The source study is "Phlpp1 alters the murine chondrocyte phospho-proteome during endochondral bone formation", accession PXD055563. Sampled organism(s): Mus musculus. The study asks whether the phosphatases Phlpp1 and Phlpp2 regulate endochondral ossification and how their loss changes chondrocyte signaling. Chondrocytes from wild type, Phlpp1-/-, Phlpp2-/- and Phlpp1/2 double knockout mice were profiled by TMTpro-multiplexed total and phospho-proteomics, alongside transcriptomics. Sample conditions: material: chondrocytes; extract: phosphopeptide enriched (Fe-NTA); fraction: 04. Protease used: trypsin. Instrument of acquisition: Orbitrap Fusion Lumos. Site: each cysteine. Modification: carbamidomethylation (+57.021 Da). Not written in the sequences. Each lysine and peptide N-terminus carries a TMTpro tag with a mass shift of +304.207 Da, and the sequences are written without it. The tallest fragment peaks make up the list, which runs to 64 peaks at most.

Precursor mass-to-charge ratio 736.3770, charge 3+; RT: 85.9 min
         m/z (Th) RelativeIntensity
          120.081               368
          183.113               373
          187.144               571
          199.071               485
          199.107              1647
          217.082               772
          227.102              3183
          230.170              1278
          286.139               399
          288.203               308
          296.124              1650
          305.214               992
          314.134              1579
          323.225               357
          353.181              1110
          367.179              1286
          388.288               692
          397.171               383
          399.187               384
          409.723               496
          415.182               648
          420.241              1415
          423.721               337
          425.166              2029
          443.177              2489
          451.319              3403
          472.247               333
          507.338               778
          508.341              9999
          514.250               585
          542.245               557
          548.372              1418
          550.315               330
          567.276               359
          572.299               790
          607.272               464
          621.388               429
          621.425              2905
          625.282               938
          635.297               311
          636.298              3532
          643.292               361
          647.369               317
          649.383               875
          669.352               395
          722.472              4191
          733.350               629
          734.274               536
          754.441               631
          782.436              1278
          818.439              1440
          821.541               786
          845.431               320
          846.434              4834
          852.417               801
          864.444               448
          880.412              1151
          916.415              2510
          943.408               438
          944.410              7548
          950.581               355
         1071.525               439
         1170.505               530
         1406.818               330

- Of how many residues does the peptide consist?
  Length: 14 residues.

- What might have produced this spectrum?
  DM[+15.9949]S[+79.9663]PLPESEVTLGK
ID confidence: firm, 99%

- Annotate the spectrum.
  508.34 (y2), 944.41 (b5), 846.43 (b5-H3PO4), 722.47 (y4), 636.30 (b3-H3PO4), 451.32 (y1), 227.10 (internal-PE), 621.43 (y3), 916.42 (a5), 443.18 (internal-PESE), 296.12 (internal-PES-H2O), 199.11 (internal-PE-CO), 314.13 (internal-PES), 420.24 (b1), 880.41 (b5-CH4SO), 305.21 (whole tag), 821.54 (y5), 217.08 (internal-ES), 733.35 (b4-H3PO4), 542.25 (internal-PESEV), 734.27 (b3), 1170.51 (b7), 199.07 (internal-ES-H2O), 643.29 (internal-PESEVT), 567.28 (b2), 950.58 (y6)